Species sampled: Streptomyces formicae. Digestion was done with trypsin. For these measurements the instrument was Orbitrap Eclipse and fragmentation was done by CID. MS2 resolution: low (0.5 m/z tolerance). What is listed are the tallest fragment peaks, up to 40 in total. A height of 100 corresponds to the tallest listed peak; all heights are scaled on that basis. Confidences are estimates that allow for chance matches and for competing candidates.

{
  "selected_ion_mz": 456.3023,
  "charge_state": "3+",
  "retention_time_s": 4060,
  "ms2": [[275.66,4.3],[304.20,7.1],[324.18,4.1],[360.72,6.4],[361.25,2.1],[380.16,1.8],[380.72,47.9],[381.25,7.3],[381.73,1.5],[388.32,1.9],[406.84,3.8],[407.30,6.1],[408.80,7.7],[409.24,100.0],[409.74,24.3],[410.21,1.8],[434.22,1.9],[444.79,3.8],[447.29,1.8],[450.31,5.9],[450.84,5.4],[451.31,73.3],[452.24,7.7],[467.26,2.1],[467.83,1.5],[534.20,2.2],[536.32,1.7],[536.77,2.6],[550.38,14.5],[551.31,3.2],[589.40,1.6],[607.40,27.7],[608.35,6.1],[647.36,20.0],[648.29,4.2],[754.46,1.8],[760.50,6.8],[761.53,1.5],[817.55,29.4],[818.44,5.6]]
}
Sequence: (tmtpro)-GTALLGVK(tmtpro) (prob. 99%)
Modified residues: a TMTpro tag on the N-terminus and a TMTpro tag on K8
Calculated monoisotopic mass: 1365.8841 Da
Mass error: +0.7 ppm
Cleavages seen: 5 of 7
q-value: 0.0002
Measured neutral mass: 1365.885 Da
Identified fragments:
275.66: y2++
304.20: y3++
324.18: b4++
360.72: y4++
380.72: b5++
409.24: b6++
451.31: y1
452.24: y1 isotope
534.20: b3
550.38: y2
551.31: y2 isotope
607.40: y3
608.35: y3 isotope
647.36: b4
648.29: b4 isotope
760.50: b5
761.53: b5 isotope
817.55: b6
818.44: b6 isotope